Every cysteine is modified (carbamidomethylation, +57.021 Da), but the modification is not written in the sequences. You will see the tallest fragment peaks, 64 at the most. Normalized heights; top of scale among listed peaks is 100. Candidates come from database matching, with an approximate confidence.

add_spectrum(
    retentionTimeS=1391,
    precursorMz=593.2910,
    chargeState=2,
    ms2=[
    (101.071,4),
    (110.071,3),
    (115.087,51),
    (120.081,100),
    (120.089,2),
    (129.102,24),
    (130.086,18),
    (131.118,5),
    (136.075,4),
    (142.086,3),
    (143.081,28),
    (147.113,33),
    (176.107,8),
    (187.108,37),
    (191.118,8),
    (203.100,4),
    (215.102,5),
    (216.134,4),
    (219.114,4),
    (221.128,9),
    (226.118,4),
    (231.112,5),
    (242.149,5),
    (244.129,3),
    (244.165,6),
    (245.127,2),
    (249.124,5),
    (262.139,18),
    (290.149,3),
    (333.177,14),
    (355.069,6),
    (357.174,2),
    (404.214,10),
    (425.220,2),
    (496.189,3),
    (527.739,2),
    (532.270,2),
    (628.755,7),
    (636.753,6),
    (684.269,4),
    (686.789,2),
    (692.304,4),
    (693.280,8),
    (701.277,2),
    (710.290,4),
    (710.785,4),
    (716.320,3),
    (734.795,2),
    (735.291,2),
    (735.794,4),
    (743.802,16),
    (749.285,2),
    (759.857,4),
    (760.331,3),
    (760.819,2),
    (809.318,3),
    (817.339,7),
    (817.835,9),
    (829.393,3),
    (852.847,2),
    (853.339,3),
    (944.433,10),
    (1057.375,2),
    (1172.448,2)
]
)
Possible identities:
#1 IQDINDNEPK | 90%
Precursor error: +0.1 ppm
Explained intensity: 19%
Bond coverage: 5 of 9
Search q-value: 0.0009
Stretches of unproven order: I1-Q2, N5-E8
Peak annotations: 101.071: Imm-Q; 129.102: y1-H2O; 130.086: y1-NH3; 147.113: y1; 242.149: b2; 244.165: y2; 357.174: b3; 527.739: y9-H2O++; 716.320: y6; 944.433: y8

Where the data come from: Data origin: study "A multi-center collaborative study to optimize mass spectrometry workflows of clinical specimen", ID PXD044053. Origin (species): Homo sapiens. Enzyme: trypsin. Fragmentation | HCD.